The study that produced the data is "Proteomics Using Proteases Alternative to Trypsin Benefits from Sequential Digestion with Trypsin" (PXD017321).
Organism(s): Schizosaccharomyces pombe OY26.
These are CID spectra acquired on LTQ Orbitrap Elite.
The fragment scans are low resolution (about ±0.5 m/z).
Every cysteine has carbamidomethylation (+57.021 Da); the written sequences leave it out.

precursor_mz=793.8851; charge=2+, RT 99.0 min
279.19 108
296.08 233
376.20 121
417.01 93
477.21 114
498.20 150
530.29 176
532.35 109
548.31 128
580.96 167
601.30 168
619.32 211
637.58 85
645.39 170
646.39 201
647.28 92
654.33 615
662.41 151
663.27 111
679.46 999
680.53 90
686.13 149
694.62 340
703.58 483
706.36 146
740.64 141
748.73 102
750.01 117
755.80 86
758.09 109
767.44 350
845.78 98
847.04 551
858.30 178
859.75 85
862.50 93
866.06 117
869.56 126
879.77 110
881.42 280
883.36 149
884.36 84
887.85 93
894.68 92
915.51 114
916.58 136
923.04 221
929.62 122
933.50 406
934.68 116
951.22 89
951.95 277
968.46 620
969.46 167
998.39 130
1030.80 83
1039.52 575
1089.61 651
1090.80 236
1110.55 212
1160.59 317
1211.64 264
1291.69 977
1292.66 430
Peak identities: {"296.08": "y2 +NY", "498.20": "y4 +AM", "654.33": "y5 +R", "767.44": "y6 +L", "881.42": "y7 +N", "968.46": "y8 +S", "1039.52": "y9 +A", "1110.55": "y10 +A", "1211.64": "y11 +T", "376.20": "b3 +DFI", "477.21": "b4 +T", "548.31": "b5 +A", "619.32": "b6 +A", "706.36": "b7 +S", "933.50": "b9 +NL", "1089.61": "b10 +R", "1160.59": "b11 +A", "580.96": "b11^2", "1291.69": "b12 +M", "703.58": "b13^2 +N", "530.29": "b5-18", "601.30": "b6-18", "915.51": "b9-18", "934.68": "b9 isotope", "969.46": "y8 isotope", "1090.80": "b10 isotope", "1292.66": "b12 isotope"}
Candidate sequences:
1. DFITAASNLRAMNY	0.99
Modified residues: none; Calculated mass: 1585.7559 Da; Bonds covered: 11 of 13; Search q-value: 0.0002; Protein match: Ubiquitin-activating enzyme E1 1 (ptr3, O94609); Residues: 821-834; Species: Schizosaccharomyces pombe; Observed mass: 1585.756 Da; Residues the ladder does not order: D1-I3